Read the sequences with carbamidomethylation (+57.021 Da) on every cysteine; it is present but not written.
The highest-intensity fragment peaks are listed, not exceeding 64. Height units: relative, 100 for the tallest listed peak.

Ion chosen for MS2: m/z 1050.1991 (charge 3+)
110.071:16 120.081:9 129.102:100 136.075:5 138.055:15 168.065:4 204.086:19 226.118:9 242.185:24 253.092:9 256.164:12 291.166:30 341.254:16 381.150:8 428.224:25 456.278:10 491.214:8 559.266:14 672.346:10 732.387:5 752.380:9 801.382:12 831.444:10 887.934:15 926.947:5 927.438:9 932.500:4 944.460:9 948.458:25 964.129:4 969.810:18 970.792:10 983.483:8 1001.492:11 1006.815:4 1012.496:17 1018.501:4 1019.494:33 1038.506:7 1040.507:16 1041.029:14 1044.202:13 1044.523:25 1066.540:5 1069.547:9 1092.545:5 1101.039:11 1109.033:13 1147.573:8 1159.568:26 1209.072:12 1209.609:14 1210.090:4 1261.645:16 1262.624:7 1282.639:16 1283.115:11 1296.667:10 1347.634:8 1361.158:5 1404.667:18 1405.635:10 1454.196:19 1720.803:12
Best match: IKVDEFVTHNLSFDEINKAFELMHSGK (very high, 99%)
Monoisotopic mass: 3147.5699 Da
Protein: Alcohol dehydrogenase class-3 (ADH5, P11766)
Residues: 340-366
Species: Homo sapiens
Order not fixed by the main ion series: S12-D14, S25-K27
Fragment assignments: y1-H2O = 129.102, y9 = 1019.494, y3 = 291.166, y20 2+ = 1159.568, y8 = 948.458, y4 = 428.224, p-NH3 3+ = 1044.523, b2 = 242.185, y25 2+ = 1454.196, y24 2+ = 1404.667, y26 3+ = 1012.496, y22 2+ = 1282.639, y11 = 1261.645, immonium H = 110.071, y18 2+ = 1040.507, b3 = 341.254, b15 2+ = 887.934, y5 = 559.266, p-H2O 3+ = 1044.202, y19 2+ = 1109.033, y7 = 801.382, b17 2+ = 1001.492, y6 = 672.346, b4 = 456.278, b16 2+ = 944.460, y13 2+ = 752.380, immonium F = 120.081, b9 = 1069.547, internal-VDEF = 491.214, y10 = 1147.573, y17 2+ = 983.483, b23 2+ = 1361.158, b6 = 732.387, y16 2+ = 926.947, b19-NH3 2+ = 1092.545, b8 = 932.500

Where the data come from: Taxon: Homo sapiens. Recorded for this sample: material: ejaculated spermatozoa. Enzyme: trypsin. Ions fragmented via HCD.